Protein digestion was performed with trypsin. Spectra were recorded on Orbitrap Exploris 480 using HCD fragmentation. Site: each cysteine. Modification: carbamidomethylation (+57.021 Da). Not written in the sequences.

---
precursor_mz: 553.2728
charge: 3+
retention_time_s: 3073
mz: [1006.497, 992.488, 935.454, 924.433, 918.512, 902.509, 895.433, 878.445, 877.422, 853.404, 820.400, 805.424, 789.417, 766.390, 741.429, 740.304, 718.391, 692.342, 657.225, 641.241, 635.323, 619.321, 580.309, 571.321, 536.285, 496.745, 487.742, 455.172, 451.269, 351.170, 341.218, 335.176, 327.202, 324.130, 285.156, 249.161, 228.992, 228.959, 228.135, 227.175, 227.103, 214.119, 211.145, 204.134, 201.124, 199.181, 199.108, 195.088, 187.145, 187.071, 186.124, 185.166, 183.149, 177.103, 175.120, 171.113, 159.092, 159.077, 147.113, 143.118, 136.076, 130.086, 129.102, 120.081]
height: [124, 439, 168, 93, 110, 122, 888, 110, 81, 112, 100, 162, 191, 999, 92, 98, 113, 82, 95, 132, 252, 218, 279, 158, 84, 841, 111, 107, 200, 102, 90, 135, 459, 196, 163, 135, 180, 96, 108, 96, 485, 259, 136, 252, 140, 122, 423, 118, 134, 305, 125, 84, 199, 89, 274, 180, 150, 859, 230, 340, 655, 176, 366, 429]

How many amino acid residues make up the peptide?
The peptide has 16 residues.

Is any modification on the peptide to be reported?
Yes. Mods: oxidation on M14.

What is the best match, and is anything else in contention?
DAMEGHVIAVGNLM[Oxidation]GK
Confidence: 0.95

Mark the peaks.
129.102: y1-H2O, 130.086: y1-NH3, 147.113: y1, 159.077: a2, 186.124: y2-H2O, 187.071: b2, 204.134: y2, 351.170: y3, 571.321: y6-CH4SO, 635.323: y6, 641.241: b6, 740.304: b7, 741.429: y8-CH4SO, 805.424: y8, 853.404: b8, 918.512: y9, 924.433: b9

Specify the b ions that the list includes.
b2, b6, b7, b8 and b9.

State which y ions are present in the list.
y1, y2, y3, y6, y8 and y9.

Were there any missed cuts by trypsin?
It has none.

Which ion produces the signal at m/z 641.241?
The peak at m/z 641.241 is assigned to b6, which represents the first 6 residues (DAMEGH), charge 1+.